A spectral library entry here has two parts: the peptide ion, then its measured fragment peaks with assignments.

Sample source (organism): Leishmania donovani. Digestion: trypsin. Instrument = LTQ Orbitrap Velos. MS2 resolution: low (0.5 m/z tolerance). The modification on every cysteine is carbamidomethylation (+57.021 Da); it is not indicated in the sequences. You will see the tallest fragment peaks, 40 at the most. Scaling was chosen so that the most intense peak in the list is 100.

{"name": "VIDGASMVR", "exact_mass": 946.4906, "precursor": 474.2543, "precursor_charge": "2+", "m_z": [157.01,173.10,175.14,183.07,185.16,201.13,205.05,213.07,229.14,233.07,242.15,246.15,274.13,288.20,304.15,328.27,343.21,369.30,375.28,387.33,403.31,405.33,428.15,429.44,438.58,439.29,492.33,560.35,572.35,620.37,627.27,643.44,676.65,703.43,714.40,717.45,719.35,735.33,745.38,771.60], "rel_int": [30,5,19,10,39,7,28,29,15,22,5,7,9,9,10,17,9,9,8,11,14,9,9,7,7,7,16,6,23,13,7,19,7,7,91,16,7,100,13,9], "label": ["y1-H2O","","y1","","a2","","","b2","","","","","y2","","","b3","","","","y3-H2O","","y3","","","","b5-NH3","y4","","","y6","","","","","","y7-H2O","","y7","",""]}
Conf.: firm, 99%